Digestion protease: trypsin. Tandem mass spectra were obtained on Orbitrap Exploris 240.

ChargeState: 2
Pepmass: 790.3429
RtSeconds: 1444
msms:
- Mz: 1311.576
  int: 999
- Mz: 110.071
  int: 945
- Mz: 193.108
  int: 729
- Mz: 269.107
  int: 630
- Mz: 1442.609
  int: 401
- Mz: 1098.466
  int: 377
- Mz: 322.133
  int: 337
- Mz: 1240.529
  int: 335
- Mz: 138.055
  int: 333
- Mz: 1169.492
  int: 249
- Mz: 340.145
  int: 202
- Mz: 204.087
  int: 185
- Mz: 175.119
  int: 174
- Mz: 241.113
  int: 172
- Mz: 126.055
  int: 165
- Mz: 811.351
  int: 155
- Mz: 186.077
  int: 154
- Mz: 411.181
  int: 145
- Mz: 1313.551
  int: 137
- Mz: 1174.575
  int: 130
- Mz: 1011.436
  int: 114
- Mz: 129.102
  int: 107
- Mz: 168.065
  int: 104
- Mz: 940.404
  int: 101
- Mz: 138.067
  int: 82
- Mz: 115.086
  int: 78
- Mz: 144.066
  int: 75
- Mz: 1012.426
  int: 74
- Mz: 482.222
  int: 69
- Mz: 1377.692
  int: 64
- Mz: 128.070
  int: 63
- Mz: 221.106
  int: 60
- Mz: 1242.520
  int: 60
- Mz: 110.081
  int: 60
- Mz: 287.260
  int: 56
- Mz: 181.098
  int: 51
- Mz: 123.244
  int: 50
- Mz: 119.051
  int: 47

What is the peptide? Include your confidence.
HMAAASAEC(cam)QNYAR
Est. probability: 99%

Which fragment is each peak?
immonium H (110.071) | y1 (175.119) | a2 (241.113) | b2 (269.107) | b3-18 (322.133) | b3 (340.145) | b4 (411.181) | b5 (482.222) | y6 (811.351) | y7 (940.404) | y8 (1011.436) | y9 (1098.466) | y10 (1169.492) | y11 (1240.529) | y12 (1311.576) | y13 (1442.609)

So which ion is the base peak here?
The peak at m/z 1311.576 belongs to y12, i.e. the last 12 residues (AAASAECQNYAR), charge 1+.

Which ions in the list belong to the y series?
y1, y6, y7, y8, y9, y10, y11, y12 and y13.

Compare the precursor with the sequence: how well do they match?
Compared with the calculated m/z (790.3406), the error amounts to +2.8 ppm.